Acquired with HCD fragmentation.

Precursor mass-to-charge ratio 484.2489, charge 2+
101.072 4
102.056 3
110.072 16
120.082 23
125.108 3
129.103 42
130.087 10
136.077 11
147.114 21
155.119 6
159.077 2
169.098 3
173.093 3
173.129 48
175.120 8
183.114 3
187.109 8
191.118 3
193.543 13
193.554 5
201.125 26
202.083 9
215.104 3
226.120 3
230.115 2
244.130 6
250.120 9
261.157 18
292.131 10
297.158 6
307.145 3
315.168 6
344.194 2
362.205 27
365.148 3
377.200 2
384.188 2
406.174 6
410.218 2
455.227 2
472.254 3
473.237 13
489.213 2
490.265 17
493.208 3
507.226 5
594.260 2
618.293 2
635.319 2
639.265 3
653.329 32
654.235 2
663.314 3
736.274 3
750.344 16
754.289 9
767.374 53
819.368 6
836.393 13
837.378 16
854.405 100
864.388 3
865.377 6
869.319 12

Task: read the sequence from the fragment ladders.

A precursor at m/z 484.2489 with charge 2+ means a neutral mass of 966.483 Da.

Take water plus a proton (19.018) as the start and read the y series from the C-terminus:
y1 147.114: +128.096 = K
y2 261.157: +114.043 = N
y3 362.205: +101.048 = T
y4 490.265: +128.060 = Q
y5 653.329: +163.064 = Y
y6 767.374: +114.045 = N
y7 854.405: +87.031 = S
Interval from the last y ion to the full peptide (MH+): 113.09 = L/I

Series: b; read from: N-terminus; start: a proton (1.007):
b2 201.125: +200.118 = a gap, perhaps L/I + S, or T + V
b3 315.168: +114.043 = N

The matched sequence, LSNYQTNK, has a theoretical mass of 966.477 Da. The steps do not tell L from I, so the letters chosen there are not shown by the ladders.

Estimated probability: 99%
Peaks accounted for: 101.07 -> imm Q, 129.10 -> y1-18, 130.09 -> y1-17, 136.08 -> imm Y, 147.11 -> y1, 173.13 -> a2, 183.11 -> b2-18, 201.13 -> b2, 202.08 -> internal SN, 230.12 -> internal QT, 244.13 -> y2-17, 261.16 -> y2, 292.13 -> internal YQ, 297.16 -> b3-18, 315.17 -> b3, 344.19 -> y3-18, 362.21 -> y3, 365.15 -> internal SNY, 384.19 -> y6^2+, 406.17 -> internal NYQ, 472.25 -> y4-18, 473.24 -> y4-17, 490.27 -> y4, 493.21 -> internal SNYQ, 507.23 -> internal NYQT, 635.32 -> y5-18, 653.33 -> y5, 750.34 -> y6-17, 767.37 -> y6, 836.39 -> y7-18, 837.38 -> y7-17, 854.41 -> y7